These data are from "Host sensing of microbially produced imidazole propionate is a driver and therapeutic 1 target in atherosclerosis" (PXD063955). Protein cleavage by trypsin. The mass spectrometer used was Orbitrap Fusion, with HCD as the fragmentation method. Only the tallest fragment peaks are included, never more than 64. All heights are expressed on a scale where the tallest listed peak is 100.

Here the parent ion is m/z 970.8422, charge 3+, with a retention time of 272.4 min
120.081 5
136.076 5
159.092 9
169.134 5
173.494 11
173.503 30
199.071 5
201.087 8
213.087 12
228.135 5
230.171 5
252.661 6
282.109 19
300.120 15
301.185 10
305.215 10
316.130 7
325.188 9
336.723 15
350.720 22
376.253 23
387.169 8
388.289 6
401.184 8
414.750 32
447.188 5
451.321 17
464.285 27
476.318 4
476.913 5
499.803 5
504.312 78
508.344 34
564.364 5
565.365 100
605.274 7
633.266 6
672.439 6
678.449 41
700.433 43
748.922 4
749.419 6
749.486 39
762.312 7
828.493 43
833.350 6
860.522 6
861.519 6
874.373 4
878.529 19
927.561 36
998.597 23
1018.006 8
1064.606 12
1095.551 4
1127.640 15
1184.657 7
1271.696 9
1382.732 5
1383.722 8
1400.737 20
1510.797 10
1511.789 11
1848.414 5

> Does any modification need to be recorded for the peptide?
Yes, it has a TMTpro tag on the N-terminus and a TMTpro tag on K22.

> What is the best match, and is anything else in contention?
[TMTpro]-AQPVQVAEGSEPDSFWEALGGK[TMTpro] (prob. 99%)

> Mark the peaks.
[(120.081, "imm(F)"), (159.092, "imm(W)"), (201.087, "internal AE"), (213.087, "internal PD"), (228.135, "internal VQ"), (282.109, "internal PDS-H2O"), (300.120, "internal PDS"), (305.215, "whole tag"), (316.130, "internal WE"), (325.188, "internal QPV"), (376.253, "b1+"), (387.169, "internal WEA"), (447.188, "internal PDSF"), (451.321, "y1+"), (476.318, "a2+"), (504.312, "b2+"), (508.344, "y2+"), (565.365, "y3+"), (633.266, "internal PDSFW"), (672.439, "a4+"), (678.449, "y4+"), (700.433, "b4+"), (749.486, "y5+"), (762.312, "internal PDSFWE"), (828.493, "b5+"), (860.522, "y6-H2O+"), (878.529, "y6+"), (927.561, "b6+"), (998.597, "b7+"), (1064.606, "y7+"), (1127.640, "b8+"), (1184.657, "b9+"), (1271.696, "b10+"), (1382.732, "b11-H2O+"), (1383.722, "b11-NH3+"), (1400.737, "b11+"), (1510.797, "y11+"), (1511.789, "y11+ 13C")]

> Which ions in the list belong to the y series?
y1, y2, y3, y4, y5, y6, y7 and y11.

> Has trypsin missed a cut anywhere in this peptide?
No, none.

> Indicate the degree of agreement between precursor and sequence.
Using the theoretical m/z of 970.8425, one obtains an error of -0.3 ppm.